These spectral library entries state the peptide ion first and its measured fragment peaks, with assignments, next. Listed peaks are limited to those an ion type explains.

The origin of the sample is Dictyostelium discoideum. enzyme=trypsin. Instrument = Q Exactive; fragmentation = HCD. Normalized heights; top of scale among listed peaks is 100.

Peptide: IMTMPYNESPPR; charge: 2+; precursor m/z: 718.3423
102.06 | 6 "E immonium"
136.08 | 29 "Y immonium"
175.12 | 13 "y1"
217.14 | 28 "a2"
245.13 | 32 "b2"
328.17 | 11 "b3-18"
346.18 | 27 "b3"
369.23 | 8 "y3"
456.26 | 28 "y4"
959.46 | 100 "y8"
1090.49 | 9 "y9"
1191.55 | 23 "y10"
Match confidence: 0.99

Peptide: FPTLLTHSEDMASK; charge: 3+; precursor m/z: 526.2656
110.07 | 32 "H immonium"
120.08 | 100 "F immonium"
129.10 | 32 "y1-18"
130.09 | 16 "y1-17"
147.11 | 20 "y1"
171.11 | 19 "internal PT-28"
181.10 | 10 "internal PT-18"
187.14 | 23 "internal TL-28"
197.13 | 4 "internal TL-18"
199.11 | 18 "internal PT"
215.14 | 25 "internal TL"
216.13 | 4 "y2-18"
217.13 | 18 "a2"
234.15 | 20 "y2"
239.11 | 20 "internal TH"
245.13 | 10 "b2"
436.22 | 6 "y4"
452.70 | 8 "y8^2"
477.24 | 23 "y13^3"
503.22 | 19 "y9^2"
559.76 | 9 "y10^2"
616.30 | 23 "y11^2"
666.82 | 18 "y12^2"
767.33 | 33 "y7"
904.38 | 8 "y8"
1005.44 | 17 "y9"
1118.52 | 8 "y10"
Match confidence: 0.99

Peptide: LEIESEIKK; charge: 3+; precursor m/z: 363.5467
84.05 | 9 "E-18 immonium"
84.08 | 11 "K-17 immonium"
86.10 | 100 "L/I immonium"
102.06 | 17 "E immonium"
129.10 | 21 "y1-18"
130.09 | 4 "y1-17"
147.11 | 7 "y1"
199.07 | 4 "internal ES-18"
215.14 | 35 "a2"
217.08 | 4 "internal ES"
225.12 | 3 "b2-18"
242.19 | 4 "internal IK"
243.13 | 11 "b2"
257.20 | 1 "y2-18"
275.21 | 9 "y2"
346.13 | 3 "internal ESE"
358.20 | 5 "y6-18^2"
388.29 | 4 "y3"
479.27 | 4 "y8-18^2"
517.34 | 2 "y4"
604.37 | 12 "y5"
715.40 | 3 "y6-18"
733.41 | 11 "y6"
Match confidence: 0.99

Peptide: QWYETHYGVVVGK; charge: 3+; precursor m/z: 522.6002
110.07 | 43 "H immonium"
129.10 | 48 "y1-18"
130.09 | 27 "y1-17"
136.08 | 100 "Y immonium"
147.11 | 33 "y1"
157.10 | 4 "internal GV"
159.09 | 16 "W immonium"
186.12 | 17 "y2-18"
187.11 | 5 "y2-17"
204.14 | 61 "y2"
211.12 | 4 "internal TH-28"
239.11 | 13 "internal TH"
256.17 | 4 "internal GVV"
265.12 | 7 "internal YE-28"
287.15 | 7 "a2"
293.11 | 4 "internal YE"
297.14 | 21 "b2-18"
298.12 | 6 "b2-17"
303.20 | 19 "y3"
320.16 | 6 "internal YGV"
402.27 | 5 "y4"
414.18 | 15 "b6-18^2"
419.23 | 11 "internal YGVV"
429.75 | 13 "y8^2"
480.27 | 12 "y9^2"
516.93 | 12 "precursor-17^3"
524.22 | 25 "b8-18^2"
535.79 | 17 "y10-18^2"
544.79 | 4 "y10^2"
558.36 | 23 "y6"
573.76 | 14 "b9-18^2"
589.24 | 12 "b4-18"
626.32 | 10 "y11^2"
626.82 | 14 "y11^2 13C"
690.29 | 6 "b5-18"
721.43 | 27 "y7"
858.49 | 6 "y8"
Match confidence: 0.99